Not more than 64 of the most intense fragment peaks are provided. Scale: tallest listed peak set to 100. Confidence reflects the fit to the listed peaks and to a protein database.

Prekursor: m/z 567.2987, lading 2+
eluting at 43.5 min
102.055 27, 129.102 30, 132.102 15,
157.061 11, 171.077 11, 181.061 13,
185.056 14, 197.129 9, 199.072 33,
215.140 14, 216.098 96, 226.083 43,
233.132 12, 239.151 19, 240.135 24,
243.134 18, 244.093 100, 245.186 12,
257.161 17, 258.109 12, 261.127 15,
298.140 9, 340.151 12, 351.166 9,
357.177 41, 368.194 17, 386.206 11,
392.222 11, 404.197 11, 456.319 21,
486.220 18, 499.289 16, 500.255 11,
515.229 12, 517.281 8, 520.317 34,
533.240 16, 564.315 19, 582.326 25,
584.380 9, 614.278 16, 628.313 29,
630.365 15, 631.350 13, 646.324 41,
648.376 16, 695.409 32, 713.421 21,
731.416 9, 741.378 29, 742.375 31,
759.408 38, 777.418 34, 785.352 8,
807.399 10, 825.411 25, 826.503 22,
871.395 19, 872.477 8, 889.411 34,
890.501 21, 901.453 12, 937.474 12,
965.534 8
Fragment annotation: [(132.102, "y1"), (245.186, "y2"), (392.222, "y3"), (520.317, "y4"), (648.376, "y5"), (777.418, "y6"), (890.501, "y7"), (244.093, "b2"), (357.177, "b3"), (486.220, "b4"), (614.278, "b5"), (742.375, "b6"), (889.411, "b7"), (456.319, "y4-CH4SO"), (584.380, "y5-CH4SO"), (631.350, "y5-NH3"), (713.421, "y6-CH4SO"), (759.408, "y6-H2O"), (826.503, "y7-CH4SO"), (226.083, "b2-H2O"), (340.151, "b3-NH3"), (825.411, "b7-CH4SO"), (871.395, "b7-H2O"), (216.098, "a2"), (215.140, "int. EL-CO"), (233.132, "int. M[Oxidation]L-CO"), (243.134, "int. EL"), (257.161, "int. QK"), (258.109, "int. EQ"), (261.127, "int. M[Oxidation]L"), (368.194, "int. EQK-H2O"), (386.206, "int. EQK"), (404.197, "int. QKM[Oxidation]"), (499.289, "int. LEQK"), (517.281, "int. QKM[Oxidation]L"), (533.240, "int. EQKM[Oxidation]"), (102.055, "immonium E")]
Putative IDs: {"NELEQKM[Oxidation]LL": "secure, 99%"}
Mods: oxidation on M7; Formula: C48H84N12O17S; Monoisotopic mass: 1132.5798 Da; Mass error: +2.7 ppm; Explained intensity: 66%; Bonds covered: 7 of 8; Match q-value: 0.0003; Protein: 26S proteasome non-ATPase regulatory subunit 14 (PSMD14, O00487); Protein's organism: Homo sapiens; Precursor neutral mass: 1132.583 Da

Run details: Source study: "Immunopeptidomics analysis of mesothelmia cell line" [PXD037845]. The specimen is from Homo sapiens. Cryomilled cells lysed in IGEPAL buffer; HLA-I complexes captured with W6/32 antibody, eluted with 10% acetic acid, RP-HPLC fractionated into 48 fractions concatenated to 10; nanoLC C18 Orbitrap Fusion DDA, HCD, no enzyme. The workflow contained no protease digestion step. MS used: Orbitrap Fusion.